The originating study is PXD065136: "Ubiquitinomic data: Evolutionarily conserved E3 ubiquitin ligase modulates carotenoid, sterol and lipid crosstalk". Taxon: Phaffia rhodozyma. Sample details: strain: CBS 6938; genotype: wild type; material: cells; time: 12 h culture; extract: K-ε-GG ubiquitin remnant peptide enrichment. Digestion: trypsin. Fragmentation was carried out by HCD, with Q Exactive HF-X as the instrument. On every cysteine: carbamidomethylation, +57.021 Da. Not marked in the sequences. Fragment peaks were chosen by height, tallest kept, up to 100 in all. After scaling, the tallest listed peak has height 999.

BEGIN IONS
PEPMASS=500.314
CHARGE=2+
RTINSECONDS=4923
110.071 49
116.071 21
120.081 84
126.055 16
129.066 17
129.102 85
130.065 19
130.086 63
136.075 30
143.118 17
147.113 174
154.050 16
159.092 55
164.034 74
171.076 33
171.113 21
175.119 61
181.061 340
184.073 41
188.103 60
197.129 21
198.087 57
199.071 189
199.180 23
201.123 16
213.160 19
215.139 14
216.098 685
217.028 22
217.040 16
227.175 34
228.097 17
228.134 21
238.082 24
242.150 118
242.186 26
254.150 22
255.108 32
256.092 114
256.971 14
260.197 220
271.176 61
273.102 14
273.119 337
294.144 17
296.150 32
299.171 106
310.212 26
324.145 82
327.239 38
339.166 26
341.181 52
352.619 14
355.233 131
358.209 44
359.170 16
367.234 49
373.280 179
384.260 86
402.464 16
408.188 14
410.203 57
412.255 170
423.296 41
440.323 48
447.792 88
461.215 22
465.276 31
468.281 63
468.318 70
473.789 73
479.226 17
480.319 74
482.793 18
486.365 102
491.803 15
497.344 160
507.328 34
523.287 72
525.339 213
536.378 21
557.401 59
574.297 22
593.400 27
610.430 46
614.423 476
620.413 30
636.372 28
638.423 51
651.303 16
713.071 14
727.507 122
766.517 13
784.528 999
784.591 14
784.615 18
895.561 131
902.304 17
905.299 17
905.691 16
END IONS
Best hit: SQGLGALLLK, probability 99%
Modified residues: none | Chemical formula: C45H82N12O13 | Cleavages seen: 8 of 9 | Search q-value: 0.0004 | From protein: Predicted N-acetyltransferase (A0A0F7SKX9) | Residues: 139-148 | Organism: Phaffia rhodozyma | Stretches of unproven order: S1-Q2
Explained peaks: [(129.066, "GA internal"), (129.102, "y1-18"), (130.086, "y1-17"), (143.118, "GL-28 internal"), (147.113, "y1"), (171.113, "GL internal"), (188.103, "a2"), (198.087, "b2-18"), (199.071, "b2-17"), (199.180, "LL-28 internal"), (216.098, "b2"), (227.175, "LL internal"), (228.134, "GLG internal"), (242.150, "LGA internal"), (242.186, "y2-18"), (255.108, "b3-18"), (256.092, "b3-17"), (260.197, "y2"), (273.119, "b3"), (299.171, "QGL internal"), (355.233, "LGAL internal"), (373.280, "y3"), (486.365, "y4"), (491.803, "p-17(2+)"), (557.401, "y5"), (614.423, "y6"), (727.507, "y7"), (784.528, "y8"), (895.561, "y9-17")]